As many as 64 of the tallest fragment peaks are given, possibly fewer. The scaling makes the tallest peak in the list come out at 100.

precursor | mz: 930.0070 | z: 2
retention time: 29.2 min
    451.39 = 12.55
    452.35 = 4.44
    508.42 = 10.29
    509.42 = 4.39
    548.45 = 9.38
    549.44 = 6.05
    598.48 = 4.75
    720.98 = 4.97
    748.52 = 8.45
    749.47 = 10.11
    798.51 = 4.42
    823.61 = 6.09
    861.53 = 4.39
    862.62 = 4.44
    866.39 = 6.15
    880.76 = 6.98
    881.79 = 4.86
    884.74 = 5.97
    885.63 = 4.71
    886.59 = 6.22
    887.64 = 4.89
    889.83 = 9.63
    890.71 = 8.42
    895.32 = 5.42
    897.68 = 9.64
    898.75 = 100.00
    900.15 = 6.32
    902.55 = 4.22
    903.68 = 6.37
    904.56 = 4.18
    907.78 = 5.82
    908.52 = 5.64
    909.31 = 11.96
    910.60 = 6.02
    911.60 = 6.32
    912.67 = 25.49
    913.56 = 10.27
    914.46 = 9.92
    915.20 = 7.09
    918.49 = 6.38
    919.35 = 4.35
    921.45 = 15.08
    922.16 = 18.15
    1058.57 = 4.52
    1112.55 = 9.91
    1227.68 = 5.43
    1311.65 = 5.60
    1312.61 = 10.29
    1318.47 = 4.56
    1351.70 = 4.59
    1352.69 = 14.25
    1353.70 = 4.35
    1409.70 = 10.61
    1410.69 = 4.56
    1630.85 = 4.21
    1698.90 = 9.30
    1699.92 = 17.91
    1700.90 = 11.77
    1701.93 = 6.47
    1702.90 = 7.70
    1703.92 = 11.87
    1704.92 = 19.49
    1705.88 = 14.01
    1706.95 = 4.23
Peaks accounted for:
ion	m/z
y1+	451.39
y1+ isotope	452.35
y2+	508.42
y2+ isotope	509.42
y10++	720.98
b4+	748.52
b5+	861.53
y5-H2O+	866.39
y5+	884.74
b9+	1351.70
Suggested sequence: (tmtpro)-NTIDINNFDGK(tmtpro)
Est. probability: 90%
Alternatives: -
Explained intensity: 11% | Backbone bonds with an ion: 6 of 10 | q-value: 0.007 | Neutral mass: 1857.999 Da

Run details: The sample is from Homo sapiens. Recorded for this sample: strain: HEK293T; material: cultured cells; extract: AHA-labelled newly synthesized proteins, streptavidin enrichment. Digestion enzyme: trypsin. The peptide ions were fragmented by CID; the mass spectrometer was Orbitrap Fusion Lumos. Expect fragment mass errors of up to 0.5 m/z.